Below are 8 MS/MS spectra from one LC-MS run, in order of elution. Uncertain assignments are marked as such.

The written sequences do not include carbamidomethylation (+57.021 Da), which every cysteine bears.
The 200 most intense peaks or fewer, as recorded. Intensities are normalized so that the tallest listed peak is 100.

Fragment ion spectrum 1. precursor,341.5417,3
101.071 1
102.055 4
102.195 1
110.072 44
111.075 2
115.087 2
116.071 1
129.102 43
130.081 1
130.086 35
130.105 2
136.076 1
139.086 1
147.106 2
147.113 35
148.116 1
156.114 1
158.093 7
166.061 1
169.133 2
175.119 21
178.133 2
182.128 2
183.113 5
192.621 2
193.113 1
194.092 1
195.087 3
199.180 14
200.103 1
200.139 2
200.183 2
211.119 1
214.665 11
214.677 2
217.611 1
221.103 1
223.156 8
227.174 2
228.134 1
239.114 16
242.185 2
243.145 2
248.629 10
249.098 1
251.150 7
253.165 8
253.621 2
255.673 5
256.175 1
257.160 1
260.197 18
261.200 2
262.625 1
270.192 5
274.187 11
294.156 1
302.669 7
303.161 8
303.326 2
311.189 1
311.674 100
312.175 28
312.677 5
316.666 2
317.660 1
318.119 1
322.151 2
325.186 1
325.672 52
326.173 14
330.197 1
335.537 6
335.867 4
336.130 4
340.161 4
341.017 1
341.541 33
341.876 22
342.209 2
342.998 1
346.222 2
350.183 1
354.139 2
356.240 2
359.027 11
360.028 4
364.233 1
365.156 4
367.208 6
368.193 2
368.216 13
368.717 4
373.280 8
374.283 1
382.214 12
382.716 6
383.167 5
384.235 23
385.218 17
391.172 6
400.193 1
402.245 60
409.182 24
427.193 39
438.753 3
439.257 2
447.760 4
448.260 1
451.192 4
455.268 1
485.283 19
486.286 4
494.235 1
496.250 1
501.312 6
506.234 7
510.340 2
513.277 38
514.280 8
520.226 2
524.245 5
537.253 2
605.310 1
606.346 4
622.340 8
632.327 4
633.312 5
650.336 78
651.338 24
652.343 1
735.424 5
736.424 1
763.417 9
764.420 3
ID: IRNEHILK (confidence 99%)
Intensity explained: 57% | Termini: one end was not made by the enzyme
Assignments:
650.336: b(5)
325.672: b(5)++
110.072: H immonium
129.102: y(1)-H2O
513.277: b(4)
147.113: y(1)
130.086: y(1)-NH3
341.541: prec+++
651.338: b(5) isotope
384.235: b(3)
341.876: prec+++ isotope
485.283: a(4)
260.197: y(2)
326.173: b(5)++ isotope
199.180: internal IL-CO
382.214: b(6)++
248.629: b(4)-NH3++
763.417: b(6)
373.280: y(3)
253.165: b(2)-NH3
622.340: a(5)
223.156: internal HI-CO
514.280: b(4) isotope
251.150: internal HI
335.537: prec-H2O+++
367.208: b(3)-NH3
382.716: b(6)++ isotope
633.312: b(5)-NH3
735.424: a(6)
270.192: b(2)
255.673: y(4)++
486.286: a(4) isotope
102.055: E immonium
335.867: prec-NH3+++
632.327: b(5)-H2O
764.420: b(6) isotope
438.753: b(7)++
130.105: y(1)-H2O isotope
537.253: internal RNEH
200.183: internal IL-CO isotope
356.240: a(3)
316.666: b(5)-H2O++
342.209: prec+++ 2nd isotope
111.075: H immonium isotope
227.174: internal IL
439.257: b(7)++ isotope
510.340: y(4)
261.200: y(2) isotope
242.185: y(2)-H2O
192.621: b(3)++
455.268: y(7)++
652.343: b(5) 2nd isotope
148.116: y(1) isotope
496.250: b(4)-NH3
736.424: a(6) isotope
364.233: internal HIL
311.189: y(5)-H2O++
256.175: y(4)++ isotope
494.235: internal NEHI
400.193: internal RNE
374.283: y(3) isotope

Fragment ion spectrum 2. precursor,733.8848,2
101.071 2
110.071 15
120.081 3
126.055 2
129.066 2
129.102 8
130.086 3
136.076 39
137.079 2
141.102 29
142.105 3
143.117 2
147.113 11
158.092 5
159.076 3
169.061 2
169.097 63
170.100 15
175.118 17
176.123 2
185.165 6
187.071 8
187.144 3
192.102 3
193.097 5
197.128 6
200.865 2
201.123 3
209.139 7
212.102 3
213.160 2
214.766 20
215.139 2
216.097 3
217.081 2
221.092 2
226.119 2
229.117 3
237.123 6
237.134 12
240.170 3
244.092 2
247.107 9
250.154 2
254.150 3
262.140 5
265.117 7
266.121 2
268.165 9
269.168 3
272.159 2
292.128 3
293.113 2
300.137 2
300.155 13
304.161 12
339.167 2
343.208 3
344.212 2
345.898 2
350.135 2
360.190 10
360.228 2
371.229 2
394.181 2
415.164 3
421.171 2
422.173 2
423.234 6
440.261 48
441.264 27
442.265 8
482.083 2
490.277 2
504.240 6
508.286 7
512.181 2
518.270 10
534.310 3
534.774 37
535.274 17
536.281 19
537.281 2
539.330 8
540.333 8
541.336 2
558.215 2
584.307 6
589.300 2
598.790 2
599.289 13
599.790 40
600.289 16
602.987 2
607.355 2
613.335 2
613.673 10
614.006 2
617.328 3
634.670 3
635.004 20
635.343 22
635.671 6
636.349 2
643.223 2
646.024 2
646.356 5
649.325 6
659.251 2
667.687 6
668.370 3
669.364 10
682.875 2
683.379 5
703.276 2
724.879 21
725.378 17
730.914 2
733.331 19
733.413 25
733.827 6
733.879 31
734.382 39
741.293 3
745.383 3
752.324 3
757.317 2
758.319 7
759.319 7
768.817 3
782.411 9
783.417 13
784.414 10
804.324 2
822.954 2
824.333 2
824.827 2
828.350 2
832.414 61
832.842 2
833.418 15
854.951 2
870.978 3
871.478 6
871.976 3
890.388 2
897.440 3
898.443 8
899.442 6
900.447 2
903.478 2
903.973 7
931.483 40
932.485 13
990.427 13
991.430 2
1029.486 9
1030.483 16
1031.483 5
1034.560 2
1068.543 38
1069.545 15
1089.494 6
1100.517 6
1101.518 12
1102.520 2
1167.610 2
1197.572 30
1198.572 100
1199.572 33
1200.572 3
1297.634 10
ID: none found

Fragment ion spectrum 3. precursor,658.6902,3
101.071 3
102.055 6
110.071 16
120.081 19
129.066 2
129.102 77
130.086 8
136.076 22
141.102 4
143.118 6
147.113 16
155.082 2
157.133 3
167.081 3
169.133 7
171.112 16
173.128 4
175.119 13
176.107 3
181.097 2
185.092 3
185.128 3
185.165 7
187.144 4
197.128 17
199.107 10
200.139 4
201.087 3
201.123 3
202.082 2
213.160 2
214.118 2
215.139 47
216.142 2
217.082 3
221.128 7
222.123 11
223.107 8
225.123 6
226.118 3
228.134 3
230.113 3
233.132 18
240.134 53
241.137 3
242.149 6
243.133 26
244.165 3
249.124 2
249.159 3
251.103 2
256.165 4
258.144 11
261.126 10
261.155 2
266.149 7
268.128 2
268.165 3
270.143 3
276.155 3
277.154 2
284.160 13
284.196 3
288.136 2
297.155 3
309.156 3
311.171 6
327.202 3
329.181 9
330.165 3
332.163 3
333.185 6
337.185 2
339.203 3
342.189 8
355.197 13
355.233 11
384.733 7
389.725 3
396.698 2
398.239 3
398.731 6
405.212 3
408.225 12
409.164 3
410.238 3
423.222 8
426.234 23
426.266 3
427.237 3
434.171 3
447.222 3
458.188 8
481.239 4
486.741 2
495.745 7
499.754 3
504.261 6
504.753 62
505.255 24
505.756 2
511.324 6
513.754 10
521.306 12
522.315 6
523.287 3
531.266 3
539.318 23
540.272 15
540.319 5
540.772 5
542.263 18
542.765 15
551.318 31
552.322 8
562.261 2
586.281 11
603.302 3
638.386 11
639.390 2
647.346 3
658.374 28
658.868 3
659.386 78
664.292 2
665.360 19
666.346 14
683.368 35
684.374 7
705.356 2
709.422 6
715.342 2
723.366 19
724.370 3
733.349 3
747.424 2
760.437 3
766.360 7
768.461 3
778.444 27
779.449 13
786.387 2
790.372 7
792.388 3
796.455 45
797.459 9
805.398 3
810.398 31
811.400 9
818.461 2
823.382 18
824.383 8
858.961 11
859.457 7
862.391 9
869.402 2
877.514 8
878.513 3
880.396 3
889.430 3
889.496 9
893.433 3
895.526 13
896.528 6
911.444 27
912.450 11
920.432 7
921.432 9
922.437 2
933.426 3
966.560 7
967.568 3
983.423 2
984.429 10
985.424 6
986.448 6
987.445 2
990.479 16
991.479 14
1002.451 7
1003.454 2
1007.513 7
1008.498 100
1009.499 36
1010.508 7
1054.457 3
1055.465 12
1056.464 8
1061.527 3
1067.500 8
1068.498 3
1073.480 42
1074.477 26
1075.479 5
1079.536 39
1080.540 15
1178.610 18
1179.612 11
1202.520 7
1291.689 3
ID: EKPSVAAIVAPTSGN[Deamidated]KFEK (confidence 98%)
Intensity explained: 60%
Assignments:
1008.498: y(9)
129.102: y(1)-H2O
504.753: y(9)++
240.134: b(2)-H2O
796.455: b(8)
1079.536: y(10)
1009.499: y(9) isotope
683.368: b(7)
810.398: y(7)
551.318: y(4)
778.444: b(8)-H2O
911.444: y(8)
505.255: y(9)++ isotope
426.234: internal PSVAA
539.318: internal PSVAAI
120.081: F immonium
665.360: b(7)-H2O
723.366: y(6)
1178.610: y(11)
171.112: internal VA
990.479: y(9)-H2O
147.113: y(1)
1080.540: y(10) isotope
540.272: y(10)++
991.479: y(9)-H2O isotope
666.346: y(5)
355.197: b(3)
895.526: b(9)
284.160: internal PSV
779.449: b(8)-H2O isotope
586.281: internal PTSGN[Deamidated]K
355.233: internal VAAI
1179.612: y(11) isotope
912.450: y(8) isotope
858.961: y(17)++
258.144: b(2)
199.107: internal PT
811.400: y(7) isotope
797.459: b(8) isotope
329.181: internal SVAA
552.322: y(4) isotope
130.086: y(1)-NH3
423.222: y(3)
458.188: internal PTSGN[Deamidated]
877.514: b(9)-H2O
342.189: b(7)++
1010.508: y(9) 2nd isotope
684.374: b(7) isotope
185.165: internal IV-CO
266.149: internal PSV-H2O
966.560: b(10)
859.457: y(17)++ isotope
495.745: y(9)-H2O++
143.118: internal VA-CO
242.149: internal VAA
896.528: b(9) isotope
333.185: b(7)-H2O++
102.055: a(1)
398.731: b(8)++
540.772: y(10)++ isotope
540.319: internal PSVAAI isotope
256.165: internal AAI
427.237: internal PSVAA isotope
241.137: b(2)-H2O isotope
405.212: y(3)-H2O
268.165: internal VAP
185.128: internal AI
389.725: b(8)-H2O++
792.388: y(7)-H2O
523.287: b(5)-H2O
893.433: y(8)-H2O
878.513: b(9)-H2O isotope
284.196: internal AIV
724.370: y(6) isotope
447.222: y(8)-H2O++
185.092: internal PS
327.202: a(3)
1061.527: y(10)-H2O
768.461: a(8)
276.155: y(2)
1291.689: y(12)
270.143: internal APT
967.568: b(10) isotope
167.081: internal PS-H2O
157.133: internal AI-CO
531.266: y(10)-H2O++
213.160: internal IV
705.356: y(6)-H2O
181.097: internal PT-H2O
505.756: y(9)++ 2nd isotope
396.698: y(7)-H2O++
337.185: b(3)-H2O

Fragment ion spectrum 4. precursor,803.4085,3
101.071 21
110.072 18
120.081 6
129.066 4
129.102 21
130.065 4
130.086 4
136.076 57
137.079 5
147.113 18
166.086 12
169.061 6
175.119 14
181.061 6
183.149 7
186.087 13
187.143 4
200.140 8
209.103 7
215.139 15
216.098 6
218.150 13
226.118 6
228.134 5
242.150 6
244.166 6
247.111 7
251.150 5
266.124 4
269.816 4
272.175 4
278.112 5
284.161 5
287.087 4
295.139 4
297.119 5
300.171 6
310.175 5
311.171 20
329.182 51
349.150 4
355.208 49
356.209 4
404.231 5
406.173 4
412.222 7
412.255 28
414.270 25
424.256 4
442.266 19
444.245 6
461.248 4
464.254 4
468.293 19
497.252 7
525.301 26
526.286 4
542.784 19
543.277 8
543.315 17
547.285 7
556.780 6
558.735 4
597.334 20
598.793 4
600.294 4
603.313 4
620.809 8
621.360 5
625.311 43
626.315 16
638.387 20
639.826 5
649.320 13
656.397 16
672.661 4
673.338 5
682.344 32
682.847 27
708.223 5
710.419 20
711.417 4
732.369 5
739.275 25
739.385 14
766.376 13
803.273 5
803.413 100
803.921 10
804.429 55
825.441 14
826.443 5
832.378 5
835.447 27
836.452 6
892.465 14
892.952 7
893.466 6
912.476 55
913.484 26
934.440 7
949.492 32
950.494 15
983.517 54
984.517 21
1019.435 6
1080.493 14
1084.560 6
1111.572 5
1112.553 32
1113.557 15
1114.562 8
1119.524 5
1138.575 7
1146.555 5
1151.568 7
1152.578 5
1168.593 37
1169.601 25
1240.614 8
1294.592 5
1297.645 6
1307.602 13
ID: not identified

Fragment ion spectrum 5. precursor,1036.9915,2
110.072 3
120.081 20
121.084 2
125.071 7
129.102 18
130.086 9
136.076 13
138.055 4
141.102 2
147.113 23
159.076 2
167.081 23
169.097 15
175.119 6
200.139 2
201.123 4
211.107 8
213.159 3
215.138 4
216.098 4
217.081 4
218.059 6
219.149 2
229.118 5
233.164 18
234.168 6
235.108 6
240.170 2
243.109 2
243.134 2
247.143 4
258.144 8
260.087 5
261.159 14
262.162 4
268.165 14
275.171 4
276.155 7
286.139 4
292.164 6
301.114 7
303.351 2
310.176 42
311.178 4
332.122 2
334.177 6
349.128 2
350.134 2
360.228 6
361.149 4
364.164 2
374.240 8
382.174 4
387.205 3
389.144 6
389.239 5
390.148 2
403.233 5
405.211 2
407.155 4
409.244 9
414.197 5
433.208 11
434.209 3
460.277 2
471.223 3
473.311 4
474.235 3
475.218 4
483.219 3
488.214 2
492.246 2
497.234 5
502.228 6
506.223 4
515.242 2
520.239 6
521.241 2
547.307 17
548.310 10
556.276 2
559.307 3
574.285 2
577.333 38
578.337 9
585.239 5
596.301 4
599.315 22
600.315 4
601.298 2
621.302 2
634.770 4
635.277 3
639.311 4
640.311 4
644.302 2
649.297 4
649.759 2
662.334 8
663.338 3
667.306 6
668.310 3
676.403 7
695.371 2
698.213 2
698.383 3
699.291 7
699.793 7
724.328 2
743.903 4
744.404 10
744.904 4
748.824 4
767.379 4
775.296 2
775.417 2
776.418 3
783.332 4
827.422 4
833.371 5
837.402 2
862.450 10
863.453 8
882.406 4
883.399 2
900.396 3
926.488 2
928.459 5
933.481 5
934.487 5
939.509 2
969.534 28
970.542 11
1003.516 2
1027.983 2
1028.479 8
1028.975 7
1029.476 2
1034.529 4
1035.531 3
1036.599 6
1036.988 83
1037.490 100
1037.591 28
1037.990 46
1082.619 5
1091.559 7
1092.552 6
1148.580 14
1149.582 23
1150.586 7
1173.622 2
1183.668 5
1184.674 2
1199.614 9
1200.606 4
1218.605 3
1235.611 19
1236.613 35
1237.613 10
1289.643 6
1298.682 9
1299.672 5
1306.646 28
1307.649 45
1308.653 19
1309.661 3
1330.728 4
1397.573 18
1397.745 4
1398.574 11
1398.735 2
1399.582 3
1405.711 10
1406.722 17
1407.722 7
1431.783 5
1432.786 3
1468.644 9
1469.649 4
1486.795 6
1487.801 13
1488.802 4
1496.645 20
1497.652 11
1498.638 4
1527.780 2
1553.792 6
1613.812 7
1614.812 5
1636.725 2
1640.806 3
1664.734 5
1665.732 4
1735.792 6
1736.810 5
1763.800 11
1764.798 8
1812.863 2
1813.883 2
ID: GCNQSEVVCLVEVPAVYK and a sodium ion in place of a proton (+21.982 Da), position not fixed by the fragments (confidence 90%)
Assignments:
1037.490: prec++ isotope
1036.988: prec++
1037.990: prec++ 2nd isotope
310.176: y(2)
577.333: y(5)
147.113: y(1)
1496.645: b(13)
1397.573: b(12)
129.102: y(1)-H2O
268.165: internal VPA
136.076: Y immonium
1398.574: b(12) isotope
1497.652: b(13) isotope
1763.800: b(16)
409.244: y(3)
130.086: y(1)-NH3
578.337: y(5) isotope
1298.682: y(11)
1468.644: a(13)
1199.614: y(10)
1028.479: prec-NH3++
1764.798: b(16) isotope
676.403: y(6)
1613.812: y(14)
1028.975: prec-NH3++ isotope
334.177: internal AVY
292.164: y(2)-H2O
218.059: b(2)
1614.812: y(14) isotope
928.459: y(16)++
1664.734: b(15)
827.422: y(7)
1665.732: b(15) isotope
311.178: y(2) isotope
1397.745: y(12)
1469.649: a(13) isotope
1399.582: b(12) 2nd isotope
775.296: b(7)
926.488: y(8)
1029.476: prec-NH3++ 2nd isotope
1027.983: prec-H2O++
488.214: internal EVVC

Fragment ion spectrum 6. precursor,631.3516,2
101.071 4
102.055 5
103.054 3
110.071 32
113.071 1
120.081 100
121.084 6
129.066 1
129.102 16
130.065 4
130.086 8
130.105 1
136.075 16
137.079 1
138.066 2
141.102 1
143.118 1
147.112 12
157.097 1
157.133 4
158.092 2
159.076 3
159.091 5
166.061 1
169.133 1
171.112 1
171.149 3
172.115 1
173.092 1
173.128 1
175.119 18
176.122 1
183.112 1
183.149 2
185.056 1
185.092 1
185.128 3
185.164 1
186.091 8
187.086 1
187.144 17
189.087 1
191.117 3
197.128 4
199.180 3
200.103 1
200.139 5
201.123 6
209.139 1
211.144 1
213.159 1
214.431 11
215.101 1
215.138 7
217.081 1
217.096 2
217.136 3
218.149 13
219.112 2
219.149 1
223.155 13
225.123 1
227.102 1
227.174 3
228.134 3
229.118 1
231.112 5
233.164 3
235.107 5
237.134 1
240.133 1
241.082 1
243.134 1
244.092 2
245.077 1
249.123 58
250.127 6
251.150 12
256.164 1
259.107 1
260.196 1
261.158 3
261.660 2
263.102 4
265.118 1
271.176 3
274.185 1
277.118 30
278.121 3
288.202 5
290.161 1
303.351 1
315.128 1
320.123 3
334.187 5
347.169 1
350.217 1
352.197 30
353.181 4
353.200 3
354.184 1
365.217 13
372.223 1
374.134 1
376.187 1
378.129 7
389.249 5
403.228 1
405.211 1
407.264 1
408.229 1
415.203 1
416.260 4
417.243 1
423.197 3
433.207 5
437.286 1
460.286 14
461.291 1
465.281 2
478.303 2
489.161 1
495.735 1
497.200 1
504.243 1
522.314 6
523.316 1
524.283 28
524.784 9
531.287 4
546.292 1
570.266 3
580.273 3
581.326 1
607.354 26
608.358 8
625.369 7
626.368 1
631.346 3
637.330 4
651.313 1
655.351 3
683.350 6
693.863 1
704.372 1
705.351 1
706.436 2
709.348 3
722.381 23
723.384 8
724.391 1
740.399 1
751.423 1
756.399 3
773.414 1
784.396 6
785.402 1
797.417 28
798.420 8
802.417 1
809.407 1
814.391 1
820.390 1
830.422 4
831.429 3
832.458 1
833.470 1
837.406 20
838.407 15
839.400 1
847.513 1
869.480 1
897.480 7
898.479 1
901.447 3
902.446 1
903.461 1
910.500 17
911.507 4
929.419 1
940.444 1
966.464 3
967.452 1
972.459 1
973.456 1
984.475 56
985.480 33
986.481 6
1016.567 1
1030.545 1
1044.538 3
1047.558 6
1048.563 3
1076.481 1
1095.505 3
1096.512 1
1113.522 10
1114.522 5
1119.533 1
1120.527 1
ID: no reliable match

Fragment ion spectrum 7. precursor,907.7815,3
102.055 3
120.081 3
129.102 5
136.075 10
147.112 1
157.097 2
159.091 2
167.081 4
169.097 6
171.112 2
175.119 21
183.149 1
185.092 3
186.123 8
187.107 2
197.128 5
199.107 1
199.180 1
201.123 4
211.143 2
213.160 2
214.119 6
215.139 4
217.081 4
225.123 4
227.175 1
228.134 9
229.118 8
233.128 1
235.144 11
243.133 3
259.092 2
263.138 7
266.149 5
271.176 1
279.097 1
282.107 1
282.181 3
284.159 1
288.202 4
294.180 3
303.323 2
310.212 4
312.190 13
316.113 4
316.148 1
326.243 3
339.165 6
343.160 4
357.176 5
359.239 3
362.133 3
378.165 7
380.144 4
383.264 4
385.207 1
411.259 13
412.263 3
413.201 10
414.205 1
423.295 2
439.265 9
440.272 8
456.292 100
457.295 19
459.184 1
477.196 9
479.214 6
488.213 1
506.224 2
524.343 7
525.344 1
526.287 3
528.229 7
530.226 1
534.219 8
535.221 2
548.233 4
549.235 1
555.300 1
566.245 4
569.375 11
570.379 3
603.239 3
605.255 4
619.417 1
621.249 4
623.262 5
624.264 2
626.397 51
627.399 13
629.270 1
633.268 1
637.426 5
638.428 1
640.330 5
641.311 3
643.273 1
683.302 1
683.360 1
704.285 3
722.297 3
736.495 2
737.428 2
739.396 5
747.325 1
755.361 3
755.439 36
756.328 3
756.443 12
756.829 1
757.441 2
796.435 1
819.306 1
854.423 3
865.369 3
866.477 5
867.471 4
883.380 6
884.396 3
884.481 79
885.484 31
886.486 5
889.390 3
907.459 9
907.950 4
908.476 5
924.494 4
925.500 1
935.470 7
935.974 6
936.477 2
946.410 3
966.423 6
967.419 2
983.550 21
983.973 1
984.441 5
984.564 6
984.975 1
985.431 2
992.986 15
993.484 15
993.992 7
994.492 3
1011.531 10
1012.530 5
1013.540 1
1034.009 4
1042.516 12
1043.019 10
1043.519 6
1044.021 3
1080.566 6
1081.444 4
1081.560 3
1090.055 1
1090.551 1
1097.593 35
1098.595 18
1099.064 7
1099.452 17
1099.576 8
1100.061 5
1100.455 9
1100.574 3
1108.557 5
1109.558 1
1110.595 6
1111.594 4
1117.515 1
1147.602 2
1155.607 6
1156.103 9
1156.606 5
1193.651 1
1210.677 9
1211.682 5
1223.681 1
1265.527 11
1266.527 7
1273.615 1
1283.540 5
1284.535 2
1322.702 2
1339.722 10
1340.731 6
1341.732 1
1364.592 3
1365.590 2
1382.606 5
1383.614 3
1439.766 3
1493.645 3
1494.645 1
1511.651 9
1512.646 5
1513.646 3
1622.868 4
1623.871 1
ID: VYDTSGPYTDPTVEINVDEGIPAIR (confidence 99%)
Intensity explained: 45%
Assignments:
456.292: y(4)
626.397: y(6)
755.439: y(7)
175.119: y(1)
457.295: y(4) isotope
1099.452: b(10)
992.986: y(18)-NH3++
993.484: y(18)-NH3++ isotope
627.399: y(6) isotope
756.443: y(7) isotope
569.375: y(5)
235.144: a(2)
136.075: Y immonium
413.201: internal DPTV
1100.455: b(10) isotope
477.196: internal PYTD
439.265: y(4)-NH3
228.134: internal IN
229.118: internal VE
186.123: internal NV-CO
993.992: y(18)-NH3++ 2nd isotope
263.138: b(2)
378.165: b(3)
339.165: internal EIN-H2O
479.214: b(4)
214.119: internal NV
169.097: internal PA
966.423: b(9)-H2O
883.380: b(8)
623.262: b(6)
357.176: internal EIN
548.233: b(5)-H2O
217.081: internal DT
288.202: y(2)
215.139: internal EI-CO
1081.444: b(10)-H2O
225.123: internal EI-H2O
380.144: internal YDT
605.255: b(6)-H2O
1622.868: y(15)
201.123: internal TV
566.245: b(5)
343.160: internal TSGP
865.369: b(8)-H2O
994.492: y(18)-NH3++ 3rd isotope
359.239: y(3)
362.133: internal YDT-H2O
102.055: E immonium
282.181: internal IPA
570.379: y(5) isotope
243.133: internal EI
211.143: internal IP
624.264: b(6) isotope
737.428: y(7)-H2O
757.441: y(7) 2nd isotope
171.112: internal GI
967.419: b(9)-H2O isotope
199.107: internal PT
1623.871: y(15) isotope
271.176: y(2)-NH3
414.205: internal DPTV isotope
279.097: internal YD
183.149: internal IP-CO
549.235: b(5)-H2O isotope

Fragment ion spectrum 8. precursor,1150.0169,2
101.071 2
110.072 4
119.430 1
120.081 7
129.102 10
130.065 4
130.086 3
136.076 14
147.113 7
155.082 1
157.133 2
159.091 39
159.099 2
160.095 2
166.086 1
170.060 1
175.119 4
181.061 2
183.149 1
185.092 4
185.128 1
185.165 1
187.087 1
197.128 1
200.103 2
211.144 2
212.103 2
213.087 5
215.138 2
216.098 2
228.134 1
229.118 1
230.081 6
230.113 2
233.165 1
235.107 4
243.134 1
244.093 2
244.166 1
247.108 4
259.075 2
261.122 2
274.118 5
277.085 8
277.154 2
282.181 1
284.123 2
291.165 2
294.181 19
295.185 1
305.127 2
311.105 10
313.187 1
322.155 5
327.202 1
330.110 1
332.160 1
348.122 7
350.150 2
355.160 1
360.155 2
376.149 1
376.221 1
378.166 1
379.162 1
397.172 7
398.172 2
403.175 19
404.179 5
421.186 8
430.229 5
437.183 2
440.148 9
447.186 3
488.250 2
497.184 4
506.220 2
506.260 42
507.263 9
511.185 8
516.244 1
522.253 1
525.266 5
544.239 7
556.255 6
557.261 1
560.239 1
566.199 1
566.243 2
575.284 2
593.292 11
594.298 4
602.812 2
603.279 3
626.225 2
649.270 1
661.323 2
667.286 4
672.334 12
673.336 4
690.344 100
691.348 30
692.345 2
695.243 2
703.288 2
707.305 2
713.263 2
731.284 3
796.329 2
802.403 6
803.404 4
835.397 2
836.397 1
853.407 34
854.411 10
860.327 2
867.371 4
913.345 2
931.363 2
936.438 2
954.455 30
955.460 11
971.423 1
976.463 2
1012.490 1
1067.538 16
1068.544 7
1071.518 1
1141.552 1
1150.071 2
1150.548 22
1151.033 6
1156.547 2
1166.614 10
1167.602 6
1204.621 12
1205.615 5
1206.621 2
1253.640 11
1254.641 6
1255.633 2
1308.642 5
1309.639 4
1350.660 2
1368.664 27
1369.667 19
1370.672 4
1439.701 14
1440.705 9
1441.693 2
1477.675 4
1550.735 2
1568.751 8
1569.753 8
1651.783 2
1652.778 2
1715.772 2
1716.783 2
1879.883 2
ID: FSWYM[Oxidation]EAN[Deamidated]SVITYPSPDFK (confidence 99%)
Intensity explained: 79%
Assignments:
690.344: y(6)
506.260: y(4)
159.091: W immonium
853.407: y(7)
954.455: y(8)
691.348: y(6) isotope
1368.664: y(12)
403.175: b(3)-H2O
294.181: y(2)
1369.667: y(12) isotope
1067.538: y(9)
136.076: Y immonium
1439.701: y(13)
672.334: y(6)-H2O
955.460: y(8) isotope
1253.640: y(11)
593.292: y(5)
854.411: y(7) isotope
1166.614: y(10)
311.105: internal YM[Oxidation]
129.102: y(1)-H2O
1440.705: y(13) isotope
440.148: internal YM[Oxidation]E
507.263: y(4) isotope
1569.753: y(14) isotope
421.186: b(3)
1568.751: y(14)
511.185: internal YM[Oxidation]EA
277.085: internal M[Oxidation]E
544.239: internal PSPDF
397.172: internal PSPD
147.113: y(1)
348.122: internal M[Oxidation]EA
120.081: F immonium
1068.544: y(9) isotope
1254.641: y(11) isotope
525.266: y(9)-H2O++
322.155: internal WY-CO
274.118: internal SW
213.087: internal PD
404.179: b(3)-H2O isotope
235.107: b(2)
667.286: b(5)-CH4SO
497.184: internal WYM[Oxidation]
867.371: b(7)-CH4SO
1370.672: y(12) 2nd isotope
185.092: internal PS
673.336: y(6)-H2O isotope
594.298: y(5) isotope
731.284: b(5)
447.186: internal SPDF
130.086: y(1)-NH3
1716.783: y(15) isotope
692.345: y(6) 2nd isotope
437.183: internal SWY
1652.778: y(15)-CH4SO isotope
796.329: b(6)-CH4SO
860.327: b(6)
575.284: y(5)-H2O
626.225: internal WYM[Oxidation]E
1255.633: y(11) 2nd isotope
277.154: y(2)-NH3
360.155: internal PDF
1715.772: y(15)
1550.735: y(14)-H2O
913.345: b(7)-H2O
835.397: y(7)-H2O
1651.783: y(15)-CH4SO
488.250: y(4)-H2O
350.150: internal WY
1350.660: y(12)-H2O
936.438: y(8)-H2O
261.122: internal YP
215.138: internal IT
160.095: W immonium isotope
703.288: a(5)
259.075: internal M[Oxidation]E-H2O
398.172: internal PSPD isotope
931.363: b(7)
566.243: b(4)-H2O
295.185: y(2) isotope
836.397: y(7)-H2O isotope
330.110: internal M[Oxidation]EA-H2O
197.128: internal IT-H2O

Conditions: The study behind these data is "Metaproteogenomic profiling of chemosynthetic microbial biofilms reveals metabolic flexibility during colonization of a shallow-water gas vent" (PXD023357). Recorded for this sample: organism: microbial mat metagenome (Epsilon- and Gammaproteobacteria); material: filamentous microbial biofilm; setting: shallow-water marine gas vent, about 3 m depth; extract: total protein, Laemmli buffer and urea, in-gel trypsin digest; method: label-free nanoLC-MS/MS, C18, Q Exactive HF, data-dependent acquisition. Peptides were produced with trypsin as the protease.